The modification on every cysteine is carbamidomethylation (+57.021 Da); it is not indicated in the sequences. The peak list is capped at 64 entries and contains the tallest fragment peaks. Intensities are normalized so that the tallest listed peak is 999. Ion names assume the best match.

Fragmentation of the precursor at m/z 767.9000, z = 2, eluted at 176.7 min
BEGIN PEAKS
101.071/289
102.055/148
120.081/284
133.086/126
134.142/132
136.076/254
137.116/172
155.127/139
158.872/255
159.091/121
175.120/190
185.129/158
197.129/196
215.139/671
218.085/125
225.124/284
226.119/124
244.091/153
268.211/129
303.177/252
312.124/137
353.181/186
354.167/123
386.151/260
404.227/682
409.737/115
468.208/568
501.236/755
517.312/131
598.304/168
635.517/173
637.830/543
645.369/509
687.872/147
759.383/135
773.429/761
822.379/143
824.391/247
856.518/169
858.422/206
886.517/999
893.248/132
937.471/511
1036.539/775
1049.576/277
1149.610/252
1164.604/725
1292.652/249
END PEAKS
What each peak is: 175.120 is y1; 303.177 is y3; 404.227 is y4; 517.312 is y5; 645.369 is y6; 773.429 is y7; 886.517 is y8; 1049.576 is y9; 1164.604 is y10; 1292.652 is y11; 637.830 is y11-H2O(2+); 225.124 is b2-H2O; 353.181 is b3-H2O; 354.167 is b3-NH3; 468.208 is b4-H2O; 102.055 is a1; 215.139 is a2; 759.383 is parent-NH3(2+); 244.091 is int. QD; 101.071 is imm(Q); 136.076 is imm(Y)
Sequence: EIQDYLQQLTGAR
Reliability: 99%
Modifications: none | Monoisotopic mass: 1533.7787 Da | Source protein: Glutaredoxin-1 (GLRX, P35754) | Protein's organism: Homo sapiens | Neutral mass: 1533.785 Da

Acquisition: The sample was sourced from Homo sapiens. The fragmentation method was HCD.